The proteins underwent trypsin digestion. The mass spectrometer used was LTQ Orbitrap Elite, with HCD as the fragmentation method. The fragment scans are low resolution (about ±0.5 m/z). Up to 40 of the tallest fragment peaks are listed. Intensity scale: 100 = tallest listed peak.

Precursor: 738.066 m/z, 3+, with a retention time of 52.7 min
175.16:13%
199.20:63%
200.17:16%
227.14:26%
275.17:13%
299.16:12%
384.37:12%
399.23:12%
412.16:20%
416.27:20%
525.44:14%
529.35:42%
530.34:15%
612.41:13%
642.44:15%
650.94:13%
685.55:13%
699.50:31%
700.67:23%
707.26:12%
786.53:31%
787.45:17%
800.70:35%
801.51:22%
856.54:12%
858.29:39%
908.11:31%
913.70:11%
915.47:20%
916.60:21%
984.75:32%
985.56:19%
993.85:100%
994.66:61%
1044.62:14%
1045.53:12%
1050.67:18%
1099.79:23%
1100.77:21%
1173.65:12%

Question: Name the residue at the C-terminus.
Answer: Arginine, written R.

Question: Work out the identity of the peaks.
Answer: y1 +R 175.16 | y3 +QL 416.27 | y4 +L 529.35 | y5 +I 642.44 | y6 +G 699.50 | y7 +S 786.53 | y8 +E 915.47 | y9 +E 1044.62 | y10 +E 1173.65 | y14++ 800.70 | b4 299.16 | b5 +L 412.16 | b6 +I 525.44 | b7 +S 612.41 | y3-NH3 399.23 | y4 iso1 530.34 | y7 iso1 787.45 | y9 iso1 1045.53

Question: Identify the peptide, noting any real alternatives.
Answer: GLGALISNEALEEESGILQLR - confident

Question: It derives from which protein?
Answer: ParB-like partition protein (Ccel_0008, B8I3R9, Ruminiclostridium cellulolyticum), residues 9 to 29.